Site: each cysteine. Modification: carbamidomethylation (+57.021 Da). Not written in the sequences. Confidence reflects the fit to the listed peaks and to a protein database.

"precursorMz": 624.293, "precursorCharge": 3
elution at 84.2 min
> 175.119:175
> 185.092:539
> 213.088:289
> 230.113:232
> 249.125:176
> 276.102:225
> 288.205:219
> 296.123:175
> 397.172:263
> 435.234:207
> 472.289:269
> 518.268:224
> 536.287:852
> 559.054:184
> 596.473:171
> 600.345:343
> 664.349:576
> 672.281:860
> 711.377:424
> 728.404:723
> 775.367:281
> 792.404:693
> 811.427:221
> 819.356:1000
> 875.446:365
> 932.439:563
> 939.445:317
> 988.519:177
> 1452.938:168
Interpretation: DPTTQEFLM(ox)QQTM(ox)LR
ID confidence: 0.99
Next best: none close
PTMs: oxidation on M9 and oxidation on M13
Chemical formula: C78H127N21O28S2
Calculated monoisotopic mass: 1869.8601 Da
Backbone bonds with an ion: 10 of 14
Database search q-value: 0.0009
Protein match: Lactoylglutathione lyase (RvY_14308, A0A1D1VQW6)
Position in protein: 16-30
Neutral mass: 1869.857 Da
Order taken from the database: D1-P2, T3-E6
Fragment ions:
> 175.119:175 y1
> 185.092:539 a2
> 213.088:289 b2
> 230.113:232 internal-TQ
> 249.125:176 ?
> 276.102:225 internal-M(ox)Q
> 288.205:219 y2
> 296.123:175 b3-H2O
> 397.172:263 b4-H2O
> 435.234:207 y3
> 472.289:269 y4-CH4SO
> 518.268:224 y4-H2O
> 536.287:852 y4
> 559.054:184 ?
> 596.473:171 ?
> 600.345:343 y5-CH4SO
> 664.349:576 y5
> 672.281:860 b6
> 711.377:424 ?
> 728.404:723 y6-CH4SO
> 775.367:281 y6-NH3
> 792.404:693 y6
> 811.427:221 ?
> 819.356:1000 b7
> 875.446:365 y7-CH4SO
> 932.439:563 b8
> 939.445:317 y7
> 988.519:177 ?
> 1452.938:168 ?

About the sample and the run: Species listed for the study: Ramazzottius varieornatus and Hypsibius exemplaris. The sample: material: storage cells; treatment: starved 48 h. Proteins were subjected to digestion with trypsin. Spectra from Orbitrap Exploris 480, fragmentation method HCD.